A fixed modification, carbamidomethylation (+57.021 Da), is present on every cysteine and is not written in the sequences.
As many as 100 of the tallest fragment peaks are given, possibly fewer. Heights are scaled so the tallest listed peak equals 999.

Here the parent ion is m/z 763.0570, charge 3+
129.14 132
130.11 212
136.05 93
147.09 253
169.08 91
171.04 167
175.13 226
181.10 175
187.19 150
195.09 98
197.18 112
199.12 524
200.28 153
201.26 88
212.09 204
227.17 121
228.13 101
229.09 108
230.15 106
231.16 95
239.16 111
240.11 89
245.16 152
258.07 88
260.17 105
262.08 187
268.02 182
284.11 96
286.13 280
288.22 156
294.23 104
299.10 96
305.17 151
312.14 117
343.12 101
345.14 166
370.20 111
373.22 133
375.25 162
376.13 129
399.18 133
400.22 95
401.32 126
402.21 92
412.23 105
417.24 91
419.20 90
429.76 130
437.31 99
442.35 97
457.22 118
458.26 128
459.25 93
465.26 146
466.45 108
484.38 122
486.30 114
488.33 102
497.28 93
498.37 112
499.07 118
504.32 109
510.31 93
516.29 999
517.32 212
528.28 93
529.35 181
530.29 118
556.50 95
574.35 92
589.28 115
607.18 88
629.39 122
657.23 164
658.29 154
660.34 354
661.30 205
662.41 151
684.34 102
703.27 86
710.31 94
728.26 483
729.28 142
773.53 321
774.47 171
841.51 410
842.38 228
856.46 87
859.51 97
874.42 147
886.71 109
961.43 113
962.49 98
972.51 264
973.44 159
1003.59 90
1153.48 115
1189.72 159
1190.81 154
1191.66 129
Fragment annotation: y1 at 147.09, y3 at 305.17, y4 at 419.20, y5 at 516.29, y6 at 629.39, y8 at 856.46, y9 at 1003.59, b4 at 457.22, b4(2+) at 229.09, b5 at 528.28, b6 at 657.23, b7 at 728.26, b8 at 841.51, b9 at 972.51, y1-H2O at 129.14, y1-NH3 at 130.11, b7-H2O at 710.31, y5 13C at 517.32, b7 13C at 729.28, b8 13C at 842.38, b9 13C at 973.44
Peptide: FDHGAEAIMPTIFNLIPNSAK at M+1 [0.85] / something else [0.15]
Calculated monoisotopic mass: 2285.1514 Da | Matched intensity: 30% | Bond coverage: 13 of 20 | Protein: Cytoplasmic linker associated protein 1 (Clasp1, F1LNQ9) | Measured neutral mass: 2286.149 Da (M+1 peak) | Residues whose order the peaks leave open: F1-G4, P10-I12, N14-L15, S19-A20

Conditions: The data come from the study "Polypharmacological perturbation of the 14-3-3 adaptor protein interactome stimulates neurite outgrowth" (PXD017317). Sample: Rattus norvegicus. The sample: material: cortical neuron lysate; time: 7 days in vitro; extract: GST-14-3-3 epsilon pull-down. The proteins had been digested by trypsin. Mass spectrometer: Orbitrap Fusion. Expect fragment mass errors of up to 0.5 m/z.